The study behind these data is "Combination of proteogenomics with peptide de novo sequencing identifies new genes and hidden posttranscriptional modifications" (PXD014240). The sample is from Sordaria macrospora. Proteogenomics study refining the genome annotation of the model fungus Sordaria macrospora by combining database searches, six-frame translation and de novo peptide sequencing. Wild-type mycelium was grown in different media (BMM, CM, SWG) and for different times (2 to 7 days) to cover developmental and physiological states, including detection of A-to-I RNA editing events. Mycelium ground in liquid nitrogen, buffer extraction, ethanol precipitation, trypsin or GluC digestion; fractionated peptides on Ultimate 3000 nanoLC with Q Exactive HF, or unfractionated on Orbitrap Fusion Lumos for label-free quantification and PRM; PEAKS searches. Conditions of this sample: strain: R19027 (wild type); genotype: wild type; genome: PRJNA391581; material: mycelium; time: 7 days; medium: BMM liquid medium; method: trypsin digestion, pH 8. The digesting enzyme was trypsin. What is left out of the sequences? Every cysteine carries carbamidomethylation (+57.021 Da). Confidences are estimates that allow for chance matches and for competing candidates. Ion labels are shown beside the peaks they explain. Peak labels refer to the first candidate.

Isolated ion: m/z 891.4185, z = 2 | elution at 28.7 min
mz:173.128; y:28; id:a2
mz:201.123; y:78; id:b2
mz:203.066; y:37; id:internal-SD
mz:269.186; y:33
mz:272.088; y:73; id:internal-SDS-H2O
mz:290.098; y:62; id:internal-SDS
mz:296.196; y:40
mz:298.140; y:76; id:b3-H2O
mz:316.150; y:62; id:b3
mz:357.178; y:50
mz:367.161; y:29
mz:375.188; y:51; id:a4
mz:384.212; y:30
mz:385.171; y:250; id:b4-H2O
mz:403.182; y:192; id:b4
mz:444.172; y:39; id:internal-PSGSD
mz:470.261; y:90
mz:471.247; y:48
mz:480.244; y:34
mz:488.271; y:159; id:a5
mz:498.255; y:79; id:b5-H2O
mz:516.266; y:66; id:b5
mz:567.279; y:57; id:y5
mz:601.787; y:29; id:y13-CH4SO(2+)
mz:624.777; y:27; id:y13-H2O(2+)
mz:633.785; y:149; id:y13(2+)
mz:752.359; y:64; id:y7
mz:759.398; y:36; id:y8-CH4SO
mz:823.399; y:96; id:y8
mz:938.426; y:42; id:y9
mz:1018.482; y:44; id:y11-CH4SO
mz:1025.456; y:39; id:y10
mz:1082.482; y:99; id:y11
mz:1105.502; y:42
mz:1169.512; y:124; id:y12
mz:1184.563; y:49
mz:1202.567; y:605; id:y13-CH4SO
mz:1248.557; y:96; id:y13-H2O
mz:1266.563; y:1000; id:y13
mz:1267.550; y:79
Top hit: LSDSLPSGSDAGQAM(+15.99)TTK (firm, 99%)
Elemental formula: C71H120N20O31S; Calculated mass: 1780.8149 Da; Mass error: +4.2 ppm; Intensity explained: 88%; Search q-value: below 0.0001; From protein: alpha-glucosidase (SMACR_08660, A0A8S8ZKC9); Taxon: Sordaria macrospora; Order taken from the database: L1-S2, G12-Q13, A14-K18